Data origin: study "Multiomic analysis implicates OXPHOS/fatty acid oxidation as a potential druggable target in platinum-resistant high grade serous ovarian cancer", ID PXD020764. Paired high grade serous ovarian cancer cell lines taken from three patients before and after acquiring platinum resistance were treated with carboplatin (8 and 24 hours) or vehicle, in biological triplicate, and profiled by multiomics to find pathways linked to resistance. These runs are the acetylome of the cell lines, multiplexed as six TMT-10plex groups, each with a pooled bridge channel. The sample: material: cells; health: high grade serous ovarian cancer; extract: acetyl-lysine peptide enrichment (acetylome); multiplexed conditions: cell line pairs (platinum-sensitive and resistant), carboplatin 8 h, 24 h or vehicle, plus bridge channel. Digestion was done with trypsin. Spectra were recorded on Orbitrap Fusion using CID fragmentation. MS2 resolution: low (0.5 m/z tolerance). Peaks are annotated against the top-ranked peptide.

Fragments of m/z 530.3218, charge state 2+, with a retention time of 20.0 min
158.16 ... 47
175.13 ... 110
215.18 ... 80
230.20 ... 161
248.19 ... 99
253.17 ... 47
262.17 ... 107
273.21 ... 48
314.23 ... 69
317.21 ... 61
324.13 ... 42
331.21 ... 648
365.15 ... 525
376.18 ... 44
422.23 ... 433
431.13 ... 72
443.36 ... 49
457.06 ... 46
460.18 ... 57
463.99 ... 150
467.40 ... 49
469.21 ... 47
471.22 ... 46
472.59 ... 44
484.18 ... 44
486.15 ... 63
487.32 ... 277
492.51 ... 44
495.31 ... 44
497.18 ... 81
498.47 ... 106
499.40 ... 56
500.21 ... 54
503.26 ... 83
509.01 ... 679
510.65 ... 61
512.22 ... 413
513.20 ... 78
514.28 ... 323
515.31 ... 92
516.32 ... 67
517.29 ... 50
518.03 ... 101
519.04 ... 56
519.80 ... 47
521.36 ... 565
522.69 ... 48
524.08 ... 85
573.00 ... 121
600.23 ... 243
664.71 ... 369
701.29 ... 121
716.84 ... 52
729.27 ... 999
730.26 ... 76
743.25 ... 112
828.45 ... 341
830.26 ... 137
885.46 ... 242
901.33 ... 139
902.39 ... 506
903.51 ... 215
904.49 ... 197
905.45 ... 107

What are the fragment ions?
m/z 175.13: y1 +R
m/z 331.21: y3 +VG
m/z 460.18: y4 +E
m/z 743.25: y6 +K[+42.0106]L
m/z 317.21: b1 +[+229.1629]-S
m/z 487.32: b2 +K[+42.0106]
m/z 600.23: b3 +L
m/z 729.27: b4 +E
m/z 365.15: b4++
m/z 828.45: b5 +V
m/z 885.46: b6 +G
m/z 158.16: y1-NH3
m/z 215.18: y2-NH3
m/z 314.23: y3-NH3
m/z 469.21: b2-H2O
m/z 521.36: parent-H2O++
m/z 730.26: b4 isotope

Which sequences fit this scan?
1. [+229.1629]-SK[+42.0106]LEVGR (confident, 99%)

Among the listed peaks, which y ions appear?
y1, y3, y4 and y6.